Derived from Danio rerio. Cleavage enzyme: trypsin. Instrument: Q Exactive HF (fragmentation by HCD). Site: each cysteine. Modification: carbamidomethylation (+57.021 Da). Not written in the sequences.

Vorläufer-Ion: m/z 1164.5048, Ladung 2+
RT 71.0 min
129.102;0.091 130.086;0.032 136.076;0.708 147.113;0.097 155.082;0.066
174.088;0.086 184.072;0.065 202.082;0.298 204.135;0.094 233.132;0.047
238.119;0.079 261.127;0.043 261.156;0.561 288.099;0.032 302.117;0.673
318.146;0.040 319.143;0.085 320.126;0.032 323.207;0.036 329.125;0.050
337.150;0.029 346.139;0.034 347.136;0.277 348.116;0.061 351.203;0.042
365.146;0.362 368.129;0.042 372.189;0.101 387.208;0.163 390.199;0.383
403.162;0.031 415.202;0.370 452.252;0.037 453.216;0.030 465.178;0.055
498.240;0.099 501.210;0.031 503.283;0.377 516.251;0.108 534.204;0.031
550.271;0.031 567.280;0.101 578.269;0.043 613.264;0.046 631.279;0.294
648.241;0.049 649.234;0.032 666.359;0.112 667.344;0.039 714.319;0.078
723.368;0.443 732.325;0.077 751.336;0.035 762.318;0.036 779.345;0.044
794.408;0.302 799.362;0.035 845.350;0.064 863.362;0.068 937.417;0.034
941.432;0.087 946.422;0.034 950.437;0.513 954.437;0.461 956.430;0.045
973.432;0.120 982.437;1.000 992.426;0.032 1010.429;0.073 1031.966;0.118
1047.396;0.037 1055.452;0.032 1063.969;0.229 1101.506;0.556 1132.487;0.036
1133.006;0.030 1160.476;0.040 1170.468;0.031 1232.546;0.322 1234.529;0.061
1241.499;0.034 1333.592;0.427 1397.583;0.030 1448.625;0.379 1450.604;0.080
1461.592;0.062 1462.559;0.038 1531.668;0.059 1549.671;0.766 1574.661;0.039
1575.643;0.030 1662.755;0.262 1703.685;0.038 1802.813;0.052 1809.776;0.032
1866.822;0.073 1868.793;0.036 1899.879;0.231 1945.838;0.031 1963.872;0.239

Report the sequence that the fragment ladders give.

Since the precursor at m/z 1164.5048 has charge 2+, its neutral mass is 2326.995 Da.

From a start of water plus a proton (19.018), the y ions read from the C-terminal end:
y1 147.113: +128.095 = K
y2 204.135: +57.022 = G
y3 261.156: +57.021 = G
y4 390.199: +129.043 = E
y5 503.283: +113.084 = L/I
y7 723.368: +220.085 = possibly G + Y (order not shown)
y8 794.408: +71.040 = A
y9 954.437: +160.029 = C(+57.02)
y10 1101.506: +147.069 = F
y11 1232.546: +131.040 = M
y12 1333.592: +101.046 = T
y13 1448.625: +115.033 = D
y14 1549.671: +101.046 = T
y15 1662.755: +113.084 = L/I
y16 1809.776: +147.021 = M(+15.99)
MH+ - last y ion: 518.23 = a gap, not read here

The b ions, taken from the N-terminus, build up from a proton (1.007):
b2 202.082: +201.075 = possibly N + S (order not shown)
b3 365.146: +163.064 = Y
b? 779.345: +414.199 = a gap, not read here

Between the cleavages of b 365.146 and y 1809.776, by the precursor mass: 154.09 = possibly G + P (order not shown)

Partial sequence: (201.075 Da)Y(154.09 Da)M(+15.99)LTDTMFCA(220.085 Da)LEGGK. L = Leu or Ile.

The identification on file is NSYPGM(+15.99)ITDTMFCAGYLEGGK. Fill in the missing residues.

NS accounts for the 201.075 gap (calc. 201.075).
PG accounts for the 154.09 gap (calc. 154.074).
GY accounts for the 220.085 gap (calc. 220.085).
Calculated mass 2326.991 Da; observed 2326.995 Da.

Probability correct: 99%
Peaks accounted for: 147.11 (y1+) | 204.14 (y2+) | 261.16 (y3+) | 390.20 (y4+) | 503.28 (y5+) | 723.37 (y7+) | 794.41 (y8+) | 954.44 (y9+) | 1101.51 (y10+) | 1232.55 (y11+) | 1333.59 (y12+) | 1448.63 (y13+) | 1549.67 (y14+) | 1662.76 (y15+) | 1809.78 (y16+) | 1866.82 (y17+) | 1963.87 (y18+) | 982.44 (y18++) | 1063.97 (y19++) | 202.08 (b2+) | 365.15 (b3+) | 779.35 (b7+) | 129.10 (y1-H2O+) | 130.09 (y1-NH3+) | 372.19 (y4-H2O+) | 937.42 (y9-NH3+) | 1531.67 (y14-H2O+) | 1802.81 (y17-CH4SO+) | 1945.84 (y18-H2O+) | 950.44 (y18-CH4SO++) | 973.43 (y18-H2O++) | 1031.97 (y19-CH4SO++) | 1055.45 (y19-NH3++) | 184.07 (b2-H2O+) | 347.14 (b3-H2O+) | 348.12 (b3-NH3+) | 501.21 (b5-H2O+) | 648.24 (b6-H2O+) | 649.23 (b6-NH3+) | 762.32 (b7-NH3+) | 863.36 (b8-NH3+) | 174.09 (a2+) | 337.15 (a3+) | 155.08 (internal PG) | 233.13 (internal M(+15.99)I-CO) | 261.13 (internal M(+15.99)I) | 302.12 (internal PGM(+15.99)) | 318.15 (internal YPG) | 415.20 (internal PGM(+15.99)I) | 465.18 (internal YPGM(+15.99)) | 516.25 (internal PGM(+15.99)IT) | 631.28 (internal PGM(+15.99)ITD) | 136.08 (imm Y)